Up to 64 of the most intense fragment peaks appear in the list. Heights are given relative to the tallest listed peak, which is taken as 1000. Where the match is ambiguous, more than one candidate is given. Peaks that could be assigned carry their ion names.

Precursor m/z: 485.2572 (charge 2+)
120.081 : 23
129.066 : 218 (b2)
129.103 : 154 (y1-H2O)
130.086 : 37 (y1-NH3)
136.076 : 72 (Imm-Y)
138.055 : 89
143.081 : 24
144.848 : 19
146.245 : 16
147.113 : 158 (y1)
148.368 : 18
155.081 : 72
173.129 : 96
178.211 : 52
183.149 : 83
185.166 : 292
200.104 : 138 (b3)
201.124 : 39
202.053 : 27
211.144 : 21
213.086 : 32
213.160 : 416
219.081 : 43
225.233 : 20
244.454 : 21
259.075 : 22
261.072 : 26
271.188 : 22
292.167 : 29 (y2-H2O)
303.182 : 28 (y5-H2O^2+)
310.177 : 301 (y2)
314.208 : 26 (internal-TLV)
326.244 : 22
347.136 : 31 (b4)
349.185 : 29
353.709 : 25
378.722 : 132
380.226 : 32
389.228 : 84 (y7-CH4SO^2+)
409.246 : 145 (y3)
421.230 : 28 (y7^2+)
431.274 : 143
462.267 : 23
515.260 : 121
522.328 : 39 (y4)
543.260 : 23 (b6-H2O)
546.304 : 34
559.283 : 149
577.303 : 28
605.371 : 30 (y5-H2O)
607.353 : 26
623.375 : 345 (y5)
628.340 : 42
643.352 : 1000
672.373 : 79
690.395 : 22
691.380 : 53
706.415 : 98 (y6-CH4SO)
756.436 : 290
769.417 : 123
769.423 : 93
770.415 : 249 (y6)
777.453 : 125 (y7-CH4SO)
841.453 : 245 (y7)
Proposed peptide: GAAM(+15.99)TLVYK 99%
PTMs: oxidation on M4 | Theoretical neutral mass: 968.5001 Da | Backbone bonds with an ion: 7 of 8

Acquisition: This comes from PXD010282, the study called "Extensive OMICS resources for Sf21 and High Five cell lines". Species in the dataset: Spodoptera frugiperda and Trichoplusia ni. Recorded for this sample: strain: High Five; material: cells; extract: tryptic peptides, high pH reversed-phase prefractionated; method: MaxQuant Andromeda peak list, HCD FTMS. For digestion, trypsin was used. The software merged each recognised isotope cluster into one peak at charge 1.